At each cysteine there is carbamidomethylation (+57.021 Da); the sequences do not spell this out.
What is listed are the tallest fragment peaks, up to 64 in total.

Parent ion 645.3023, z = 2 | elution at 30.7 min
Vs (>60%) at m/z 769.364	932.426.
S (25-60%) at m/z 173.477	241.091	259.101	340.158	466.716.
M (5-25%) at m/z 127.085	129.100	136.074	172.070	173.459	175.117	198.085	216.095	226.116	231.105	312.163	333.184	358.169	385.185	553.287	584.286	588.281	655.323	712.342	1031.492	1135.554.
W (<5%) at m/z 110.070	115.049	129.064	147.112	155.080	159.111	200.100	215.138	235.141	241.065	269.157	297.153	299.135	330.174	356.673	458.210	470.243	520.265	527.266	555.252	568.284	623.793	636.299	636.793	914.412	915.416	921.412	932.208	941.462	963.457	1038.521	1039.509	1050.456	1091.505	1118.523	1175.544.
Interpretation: [Carbamyl]-AGSVYGGAGGHGTR (confidence 90%)
Mods: carbamylation on the N-terminus | Monoisotopic mass: 1288.5909 Da | Backbone bonds with an ion: 12 of 13 | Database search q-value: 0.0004 | From protein: Type I cytoskeletal 13-like protein (ROHU_035635, A0A498LA53) | Residues: 32-45 | Taxon: Labeo rohita | Measured neutral mass: 1288.590 Da
Fragment ions: 932.426 [y10], 769.364 [y9], 241.091 [b3-H2O], 340.158 [b4-H2O], 259.101 [b3], 466.716 [y10++], 712.342 [y8], 358.169 [b4], 584.286 [y6], 136.074 [imm Y], 1031.492 [y11], 385.185 [y9++], 655.323 [y7], 231.105 [a3], 333.184 [y3], 175.117 [y1], 172.070 [b2], 588.281 [y13++], 527.266 [y5], 915.416 [y10-H2O isotope], 330.174 [a4], 470.243 [y4], 914.412 [y10-H2O], 1175.544 [y13], 356.673 [y8++], 115.049 [b1], 129.064 [int GA], 1118.523 [y12], 110.070 [imm H]

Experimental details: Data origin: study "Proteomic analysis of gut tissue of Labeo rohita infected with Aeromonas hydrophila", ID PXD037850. The origin of the sample is Labeo rohita. Recorded for this sample: material: intestine tissue; treatment: vehicle (PBS injection); time: 48 hours post infection. The sample was digested using trypsin. The instrument in this experiment was Orbitrap Fusion; ions were fragmented by HCD.